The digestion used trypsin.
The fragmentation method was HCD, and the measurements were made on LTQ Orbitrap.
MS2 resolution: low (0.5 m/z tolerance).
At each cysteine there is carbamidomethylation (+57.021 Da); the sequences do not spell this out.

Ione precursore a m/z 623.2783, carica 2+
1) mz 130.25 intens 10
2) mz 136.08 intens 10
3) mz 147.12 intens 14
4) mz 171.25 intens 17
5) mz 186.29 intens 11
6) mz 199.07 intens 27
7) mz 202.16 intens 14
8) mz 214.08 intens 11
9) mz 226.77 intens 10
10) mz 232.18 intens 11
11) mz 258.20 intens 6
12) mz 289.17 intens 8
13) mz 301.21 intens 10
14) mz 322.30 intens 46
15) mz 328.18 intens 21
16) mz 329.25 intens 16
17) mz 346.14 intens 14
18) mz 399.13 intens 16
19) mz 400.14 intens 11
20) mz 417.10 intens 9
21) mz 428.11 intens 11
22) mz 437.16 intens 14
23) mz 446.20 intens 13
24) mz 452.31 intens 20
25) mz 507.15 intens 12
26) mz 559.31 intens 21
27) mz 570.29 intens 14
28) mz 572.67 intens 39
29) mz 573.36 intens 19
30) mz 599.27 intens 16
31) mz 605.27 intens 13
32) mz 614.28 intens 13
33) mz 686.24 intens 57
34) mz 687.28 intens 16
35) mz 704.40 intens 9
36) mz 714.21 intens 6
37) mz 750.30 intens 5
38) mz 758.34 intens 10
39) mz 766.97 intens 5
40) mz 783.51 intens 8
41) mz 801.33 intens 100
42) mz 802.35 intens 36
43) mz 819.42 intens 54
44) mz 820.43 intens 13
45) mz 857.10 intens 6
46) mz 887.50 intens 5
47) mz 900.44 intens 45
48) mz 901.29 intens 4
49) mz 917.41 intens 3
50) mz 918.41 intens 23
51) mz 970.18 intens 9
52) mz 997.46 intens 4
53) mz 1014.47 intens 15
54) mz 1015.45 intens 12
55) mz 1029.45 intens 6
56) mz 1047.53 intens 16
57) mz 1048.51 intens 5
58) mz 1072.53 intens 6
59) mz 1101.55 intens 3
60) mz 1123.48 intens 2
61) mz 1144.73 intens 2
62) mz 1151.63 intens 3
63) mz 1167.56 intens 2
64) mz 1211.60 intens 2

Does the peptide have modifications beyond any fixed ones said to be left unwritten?
Modifications to report: none.

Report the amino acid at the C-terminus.
R (arginine).

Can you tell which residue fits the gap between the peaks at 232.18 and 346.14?
Delta = 113.96; match: asparagine (N) (residue mass 114.04).

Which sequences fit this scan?
SGSNVDSFYNR 99%

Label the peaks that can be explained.
136.08,Imm-Y
214.08,b3-H2O
232.18,b3
289.17,y2
328.18,b4-H2O
346.14,b4
428.11,b5-NH3
452.31,y3
599.27,y4
614.28,precursor-H2O²⁺
686.24,y5
687.28,y5 13C
801.33,y6
802.35,y6 13C
900.44,y7
901.29,y7 13C
997.46,y8-NH3
1014.47,y8
1101.55,y9

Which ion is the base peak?
Assignment for m/z 801.33: y6, i.e. the last 6 residues (DSFYNR), charge 1+.